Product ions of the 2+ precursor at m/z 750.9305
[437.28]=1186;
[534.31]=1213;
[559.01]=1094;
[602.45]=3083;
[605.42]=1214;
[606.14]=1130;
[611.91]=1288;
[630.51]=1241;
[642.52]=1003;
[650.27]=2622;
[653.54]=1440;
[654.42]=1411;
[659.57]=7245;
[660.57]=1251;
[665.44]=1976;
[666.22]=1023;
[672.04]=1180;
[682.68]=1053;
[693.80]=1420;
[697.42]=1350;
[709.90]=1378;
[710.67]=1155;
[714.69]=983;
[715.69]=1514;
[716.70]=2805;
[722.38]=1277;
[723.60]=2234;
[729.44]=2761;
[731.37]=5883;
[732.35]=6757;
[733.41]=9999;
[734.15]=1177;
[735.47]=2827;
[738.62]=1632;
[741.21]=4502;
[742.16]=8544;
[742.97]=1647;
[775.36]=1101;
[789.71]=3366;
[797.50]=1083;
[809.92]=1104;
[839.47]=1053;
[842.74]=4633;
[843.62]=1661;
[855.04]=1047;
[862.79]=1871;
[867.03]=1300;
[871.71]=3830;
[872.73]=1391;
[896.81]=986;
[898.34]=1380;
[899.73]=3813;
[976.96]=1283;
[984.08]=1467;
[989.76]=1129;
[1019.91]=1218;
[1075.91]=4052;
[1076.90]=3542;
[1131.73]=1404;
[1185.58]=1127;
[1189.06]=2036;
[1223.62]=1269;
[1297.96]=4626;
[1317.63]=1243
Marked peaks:
y6 602.45
y7 +G 659.57
y9 +IV 871.71
y11 +GF 1075.91
b7 630.51
b9 +IV 842.74
b10 +G 899.73
b14 1297.96
y7-NH3 642.52
y15++ or a8 715.69
precursor-H2O++ 742.16
y7 isotope 660.57
b9 isotope 843.62
y9 isotope 872.73
Putative IDs:
* AIGAIGFIVGNNAVGK, 98%
Modifications: none; Theoretical neutral mass: 1499.8460 Da; Mass error: +0.3 ppm; Share of listed intensity explained: 33%; Cleavages seen: 5 of 15; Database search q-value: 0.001; Neutral mass: 1499.846 Da

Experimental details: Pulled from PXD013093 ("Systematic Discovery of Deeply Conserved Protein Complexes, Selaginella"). Derived from Selaginella moellendorffii. Sample conditions: run type: fraction series; material: green tissue; extract: native protein extract, size exclusion chromatography; fraction: SEC fraction 40. Protease for the digest: trypsin. Instrument for these spectra: Orbitrap Fusion Lumos. Expect fragment mass errors of up to 0.5 m/z.